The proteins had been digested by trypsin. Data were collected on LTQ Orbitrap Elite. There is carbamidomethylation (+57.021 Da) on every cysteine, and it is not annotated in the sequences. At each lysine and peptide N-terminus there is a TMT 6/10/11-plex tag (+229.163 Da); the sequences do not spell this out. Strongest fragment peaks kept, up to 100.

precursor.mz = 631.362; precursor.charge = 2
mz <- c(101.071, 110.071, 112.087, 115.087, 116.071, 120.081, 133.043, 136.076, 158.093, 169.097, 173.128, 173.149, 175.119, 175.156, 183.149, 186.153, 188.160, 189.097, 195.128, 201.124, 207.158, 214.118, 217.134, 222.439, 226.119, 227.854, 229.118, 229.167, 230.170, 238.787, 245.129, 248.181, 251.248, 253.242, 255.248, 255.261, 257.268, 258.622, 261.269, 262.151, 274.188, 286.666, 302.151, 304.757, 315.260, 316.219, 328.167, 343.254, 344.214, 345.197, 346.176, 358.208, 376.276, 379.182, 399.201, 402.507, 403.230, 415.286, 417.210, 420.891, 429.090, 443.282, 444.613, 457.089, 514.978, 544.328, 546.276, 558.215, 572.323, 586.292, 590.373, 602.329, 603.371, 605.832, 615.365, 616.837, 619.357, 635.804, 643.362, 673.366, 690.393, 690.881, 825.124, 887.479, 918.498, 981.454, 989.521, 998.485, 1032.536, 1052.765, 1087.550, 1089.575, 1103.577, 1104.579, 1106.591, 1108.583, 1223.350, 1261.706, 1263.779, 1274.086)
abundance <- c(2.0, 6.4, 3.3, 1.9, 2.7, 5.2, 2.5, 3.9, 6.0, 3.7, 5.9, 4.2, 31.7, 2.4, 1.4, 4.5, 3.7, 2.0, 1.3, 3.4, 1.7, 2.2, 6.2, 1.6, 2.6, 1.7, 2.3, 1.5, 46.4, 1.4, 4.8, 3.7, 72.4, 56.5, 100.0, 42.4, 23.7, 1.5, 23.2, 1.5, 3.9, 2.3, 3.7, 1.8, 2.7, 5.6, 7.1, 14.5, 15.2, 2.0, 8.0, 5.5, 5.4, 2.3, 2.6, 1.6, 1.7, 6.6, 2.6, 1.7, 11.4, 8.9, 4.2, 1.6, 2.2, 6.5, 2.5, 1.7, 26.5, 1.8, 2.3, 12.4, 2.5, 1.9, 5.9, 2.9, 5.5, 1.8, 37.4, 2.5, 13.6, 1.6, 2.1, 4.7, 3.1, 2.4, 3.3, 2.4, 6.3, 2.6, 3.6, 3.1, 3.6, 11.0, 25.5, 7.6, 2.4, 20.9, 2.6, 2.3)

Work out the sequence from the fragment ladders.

With a charge of 2+, the precursor at m/z 631.362 amounts to 1260.709 Da as a neutral molecule.

y series read C-terminus first; origin at water plus a proton (19.018):
y1 175.119: +156.101 = R
y2 274.188: +99.069 = V
y 619.357: +345.169 = a stretch that the mass alone does not identify
y 690.393: +71.036 = A
y 918.498: +228.105 = a gap that may be D + L/I, or E + V, or M + P, or N + N (this step gives no order)
From the end of the y ladder to the whole peptide (MH+): 343.22 = N with the terminal +229.16

b series, reading in from the N-terminus, initial value a proton (1.007):
b1 344.214: +343.207 = N with the terminal +229.16
b2 443.282: +99.068 = V
b3 572.323: +129.041 = E
b4 643.362: +71.039 = A
b6 887.479: +244.117 = a gap that may be F + P, or L/I + M (this step gives no order)
Remaining mass between the last b ion and MH+ - H2O: 356.23 = a stretch that the mass alone does not identify

Across the two ladders, b 887.479 to the complement of y 274.188: 101.06 = T

What the steps support is NVEA(244.117 Da)TVR; they leave the rest open.

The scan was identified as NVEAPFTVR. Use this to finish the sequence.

244.117: PF, 244.121 by calculation
Peptide mass: 1260.703 Da (calculated).

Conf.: firm
Peaks accounted for:
- 175.119: y1
- 274.188: y2
- 619.357: y5
- 690.393: y6
- 918.498: y8
- 344.214: b1
- 443.282: b2
- 572.323: b3
- 643.362: b4
- 887.479: b6
- 158.093: y1-NH3
- 358.208: y3-NH3
- 602.329: y5-NH3
- 673.366: y6-NH3
- 316.219: a1
- 415.286: a2
- 544.328: a3
- 615.365: a4
- 1261.706: parent
- 328.167: int(PFT-H2O)
- 346.176: int(PFT)
- 417.210: int(APFT)
- 112.087: Imm-R-NH3
- 120.081: Imm-F
- 230.170: whole tag